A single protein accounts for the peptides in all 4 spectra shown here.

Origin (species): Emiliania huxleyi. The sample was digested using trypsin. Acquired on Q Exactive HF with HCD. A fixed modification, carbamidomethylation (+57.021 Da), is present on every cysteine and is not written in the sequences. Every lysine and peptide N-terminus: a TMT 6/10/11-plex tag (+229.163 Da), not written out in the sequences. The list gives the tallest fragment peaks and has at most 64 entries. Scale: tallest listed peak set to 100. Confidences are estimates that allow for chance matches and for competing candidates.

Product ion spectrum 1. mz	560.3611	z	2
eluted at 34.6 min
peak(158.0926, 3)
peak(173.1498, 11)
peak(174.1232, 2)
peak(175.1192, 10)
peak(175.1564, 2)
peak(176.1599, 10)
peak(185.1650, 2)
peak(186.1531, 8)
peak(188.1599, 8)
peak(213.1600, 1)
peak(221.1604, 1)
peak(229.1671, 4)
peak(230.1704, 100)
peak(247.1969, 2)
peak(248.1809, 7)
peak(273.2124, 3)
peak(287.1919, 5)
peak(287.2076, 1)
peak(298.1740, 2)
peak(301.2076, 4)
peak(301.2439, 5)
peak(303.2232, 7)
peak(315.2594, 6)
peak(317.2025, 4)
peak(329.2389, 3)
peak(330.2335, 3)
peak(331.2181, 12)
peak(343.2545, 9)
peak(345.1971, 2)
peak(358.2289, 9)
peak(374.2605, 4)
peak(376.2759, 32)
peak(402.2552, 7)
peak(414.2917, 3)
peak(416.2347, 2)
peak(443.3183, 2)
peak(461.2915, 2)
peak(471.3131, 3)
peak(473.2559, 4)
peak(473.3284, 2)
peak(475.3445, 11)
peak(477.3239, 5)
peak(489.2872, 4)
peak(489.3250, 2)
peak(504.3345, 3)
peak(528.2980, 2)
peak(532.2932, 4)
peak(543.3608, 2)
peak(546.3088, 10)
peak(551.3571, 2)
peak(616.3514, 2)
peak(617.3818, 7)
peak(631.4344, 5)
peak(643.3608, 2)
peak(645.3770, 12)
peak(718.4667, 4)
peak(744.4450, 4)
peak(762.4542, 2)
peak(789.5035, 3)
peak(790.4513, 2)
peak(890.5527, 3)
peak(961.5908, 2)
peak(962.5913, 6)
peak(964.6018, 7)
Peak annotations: y1 +K 376.2759, y2 +V 475.3445, y4 +GV 631.4344, y5 +S 718.4667, y6 +A 789.5035, b1 +T 331.2181, b2 +A 402.2552, b3 +S 489.2872, b4 +G 546.3088, b5 +V 645.3770, b6 +V 744.4450, b4-18 528.2980, a1 303.2232, a2 374.2605, a3 461.2915, a5 617.3818, precursor-18^2 551.3571, intact tag 230.1704
Match: TASGVVK - almost certain, 99%

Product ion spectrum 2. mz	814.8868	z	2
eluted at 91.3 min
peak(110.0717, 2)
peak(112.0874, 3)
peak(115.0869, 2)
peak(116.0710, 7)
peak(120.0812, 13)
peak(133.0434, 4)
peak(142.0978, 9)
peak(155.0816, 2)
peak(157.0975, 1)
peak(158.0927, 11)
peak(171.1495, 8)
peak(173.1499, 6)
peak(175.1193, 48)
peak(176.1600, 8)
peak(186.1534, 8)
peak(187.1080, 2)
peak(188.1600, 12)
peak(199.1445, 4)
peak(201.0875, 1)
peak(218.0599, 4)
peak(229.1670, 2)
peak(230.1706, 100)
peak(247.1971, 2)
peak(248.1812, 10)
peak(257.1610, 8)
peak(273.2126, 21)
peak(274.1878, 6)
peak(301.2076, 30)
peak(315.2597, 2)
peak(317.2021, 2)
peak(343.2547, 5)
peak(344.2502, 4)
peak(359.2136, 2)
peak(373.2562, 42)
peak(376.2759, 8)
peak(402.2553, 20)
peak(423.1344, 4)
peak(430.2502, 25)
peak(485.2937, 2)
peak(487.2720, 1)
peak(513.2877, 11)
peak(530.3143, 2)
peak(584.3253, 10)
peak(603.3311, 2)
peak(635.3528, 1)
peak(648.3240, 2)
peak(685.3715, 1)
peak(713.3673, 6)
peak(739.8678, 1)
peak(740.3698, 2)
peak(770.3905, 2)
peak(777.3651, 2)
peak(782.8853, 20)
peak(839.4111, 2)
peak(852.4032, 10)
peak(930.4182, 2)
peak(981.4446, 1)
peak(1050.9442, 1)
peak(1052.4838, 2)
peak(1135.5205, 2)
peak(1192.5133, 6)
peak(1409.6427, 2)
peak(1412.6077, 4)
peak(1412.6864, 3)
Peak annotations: y1 +R 175.1193, y2 +V 274.1878, y3 +V 373.2562, y5 +FD 635.3528, y7 +GC 852.4032, y8 +E 981.4446, y9 +A 1052.4838, b1 +A 301.2076, b2 +E 430.2502, b4 +M[Oxidation]A 648.3240, b5 +E 777.3651, y1-17 158.0927, y2-17 257.1610, y10-64 1135.5205, b3-64 513.2877, b4-64 584.3253, b5-64 713.3673, b6-64 770.3905, b7-64 930.4182, b9-64 1192.5133, a1 273.2126, a2 402.2553, precursor-64^2 782.8853, internal-VV-28 171.1495, internal-VV 199.1445, internal-AE 201.0875, internal-GC 218.0599, internal-CFD 423.1344, imm R-17 112.0874, imm F 120.0812, imm C(cam) 133.0434, intact tag 230.1706
Match: AEM[Oxidation]AEGCFDVVR - almost certain, 99%

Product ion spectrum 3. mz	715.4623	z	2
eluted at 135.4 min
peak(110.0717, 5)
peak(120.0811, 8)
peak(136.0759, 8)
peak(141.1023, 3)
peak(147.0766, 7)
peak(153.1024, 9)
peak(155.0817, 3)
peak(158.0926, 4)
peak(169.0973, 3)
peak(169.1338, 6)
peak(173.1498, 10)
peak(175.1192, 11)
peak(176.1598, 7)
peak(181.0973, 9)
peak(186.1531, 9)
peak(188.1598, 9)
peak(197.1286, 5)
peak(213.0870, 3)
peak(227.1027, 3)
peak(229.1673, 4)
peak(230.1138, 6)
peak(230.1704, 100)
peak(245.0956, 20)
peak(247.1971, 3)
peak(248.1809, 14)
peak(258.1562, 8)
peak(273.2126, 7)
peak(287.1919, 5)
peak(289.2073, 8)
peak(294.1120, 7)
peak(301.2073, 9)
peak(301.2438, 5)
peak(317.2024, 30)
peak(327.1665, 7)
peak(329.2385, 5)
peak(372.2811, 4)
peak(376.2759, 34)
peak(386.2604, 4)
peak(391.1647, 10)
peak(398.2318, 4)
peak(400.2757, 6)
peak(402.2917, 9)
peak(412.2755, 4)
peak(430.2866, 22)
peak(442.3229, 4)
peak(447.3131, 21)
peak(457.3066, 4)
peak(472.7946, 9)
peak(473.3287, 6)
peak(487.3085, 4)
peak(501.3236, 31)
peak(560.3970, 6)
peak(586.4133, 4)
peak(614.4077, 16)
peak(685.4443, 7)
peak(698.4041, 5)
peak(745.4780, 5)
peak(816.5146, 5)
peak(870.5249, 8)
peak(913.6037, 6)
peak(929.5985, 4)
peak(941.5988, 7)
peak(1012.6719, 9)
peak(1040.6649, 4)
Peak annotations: y1 +K 376.2759, y2 +A 447.3131, y3 +I 560.3970, y5 +GQ 745.4780, y6 +A 816.5146, y7 +L 929.5985, b1 +S 317.2024, b2 +L 430.2866, b3 +A 501.3236, b4 +L 614.4077, b5 +A 685.4443, b7 +GQ 870.5249, b2-18 412.2755, a1 289.2073, a2 402.2917, a3 473.3287, a4 586.4133, intact tag 230.1704
Match: SLALAGQIAK - almost certain, 99%

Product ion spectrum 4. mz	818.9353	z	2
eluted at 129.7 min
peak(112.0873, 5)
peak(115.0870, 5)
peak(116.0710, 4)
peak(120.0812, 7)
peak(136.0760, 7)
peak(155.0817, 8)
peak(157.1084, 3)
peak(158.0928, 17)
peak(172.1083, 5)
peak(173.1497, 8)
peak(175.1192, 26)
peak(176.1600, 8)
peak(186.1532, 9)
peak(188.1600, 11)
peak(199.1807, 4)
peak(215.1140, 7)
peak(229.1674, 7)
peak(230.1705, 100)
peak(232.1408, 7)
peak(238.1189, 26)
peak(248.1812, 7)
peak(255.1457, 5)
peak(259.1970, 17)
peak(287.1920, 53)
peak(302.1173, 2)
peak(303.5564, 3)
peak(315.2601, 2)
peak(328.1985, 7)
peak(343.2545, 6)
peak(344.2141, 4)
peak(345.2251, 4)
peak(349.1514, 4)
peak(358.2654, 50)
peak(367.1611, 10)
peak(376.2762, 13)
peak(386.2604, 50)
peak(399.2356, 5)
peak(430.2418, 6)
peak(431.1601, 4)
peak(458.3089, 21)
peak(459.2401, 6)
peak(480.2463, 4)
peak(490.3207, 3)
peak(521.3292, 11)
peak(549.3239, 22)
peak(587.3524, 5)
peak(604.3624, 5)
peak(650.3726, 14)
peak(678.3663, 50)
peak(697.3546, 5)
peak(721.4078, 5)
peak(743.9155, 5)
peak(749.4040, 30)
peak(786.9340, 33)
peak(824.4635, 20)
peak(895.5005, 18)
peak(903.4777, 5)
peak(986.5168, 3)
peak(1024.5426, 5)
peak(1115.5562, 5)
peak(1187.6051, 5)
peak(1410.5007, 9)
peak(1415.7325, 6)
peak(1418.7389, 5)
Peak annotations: y1 +R 175.1192, y2 +G 232.1408, y3 +L 345.2251, y4 +L 458.3089, y5 +E 587.3524, b1 +G 287.1920, b2 +V 386.2604, b3 +Y 549.3239, b4 +E 678.3663, b5 +A 749.4040, b7 +PG 903.4777, y1-18 157.1084, y1-17 158.0928, y2-17 215.1140, y3-17 328.1985, y8-64 824.4635, y9-64 895.5005, y10-64 1024.5426, y11-64 1187.6051, b8-64 986.5168, b9-64 1115.5562, a1 259.1970, a2 358.2654, a3 521.3292, a4 650.3726, a5 721.4078, precursor-64^2 786.9340, internal-PG 155.0817, internal-PGM[Oxidation] 302.1173, internal-PGM[Oxidation]E 431.1601, imm R-17 112.0873, imm Y 136.0760, intact tag 230.1705
Match: GVYEAPGM[Oxidation]ELLGR - almost certain, 99%

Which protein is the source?
argininosuccinate synthase (ASS1, R1F6E1).

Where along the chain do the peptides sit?
AEMAEGCFDVVR (73-84), GVYEAPGMELLGR (281-293), TASGVVK (345-351), SLALAGQIAK (403-412).

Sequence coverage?
Coverage: 42 of 412 residues, 10%.